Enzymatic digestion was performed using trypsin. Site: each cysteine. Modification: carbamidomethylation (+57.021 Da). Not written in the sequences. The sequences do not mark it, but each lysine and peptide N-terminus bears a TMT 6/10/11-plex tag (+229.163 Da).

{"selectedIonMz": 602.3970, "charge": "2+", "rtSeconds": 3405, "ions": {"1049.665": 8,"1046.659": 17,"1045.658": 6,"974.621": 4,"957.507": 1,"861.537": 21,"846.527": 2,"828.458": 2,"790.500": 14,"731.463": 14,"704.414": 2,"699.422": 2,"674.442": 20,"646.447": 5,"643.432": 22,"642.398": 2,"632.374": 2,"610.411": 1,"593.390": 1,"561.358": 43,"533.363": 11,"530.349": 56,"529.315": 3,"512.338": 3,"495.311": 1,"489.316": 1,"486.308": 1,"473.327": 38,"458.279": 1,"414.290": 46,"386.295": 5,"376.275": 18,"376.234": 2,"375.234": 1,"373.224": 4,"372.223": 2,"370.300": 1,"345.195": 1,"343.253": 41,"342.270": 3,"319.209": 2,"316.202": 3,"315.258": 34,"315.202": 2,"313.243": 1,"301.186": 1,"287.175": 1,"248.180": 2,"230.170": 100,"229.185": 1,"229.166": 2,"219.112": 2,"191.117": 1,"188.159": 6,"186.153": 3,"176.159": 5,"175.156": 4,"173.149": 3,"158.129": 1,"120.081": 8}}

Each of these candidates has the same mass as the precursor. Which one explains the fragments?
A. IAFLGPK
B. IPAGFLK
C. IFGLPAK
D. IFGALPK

IAFLGPK, candidate A. Matching b and y ions: 11 for A, 3 for B, 3 for C and 5 for D.

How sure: 99%
What each peak is: y1 376.275, y2 473.327, y3 530.349, y4 643.432, y5 790.500, y6 861.537, b1 343.253, b2 414.290, b3 561.358, b4 674.442, b5 731.463, y3-H2O 512.338, a1 315.258, a2 386.295, a3 533.363, a4 646.447, p-H2O 2+ 593.390, AF-CO internal 191.117, AF internal 219.112, imm F 120.081, whole tag 230.170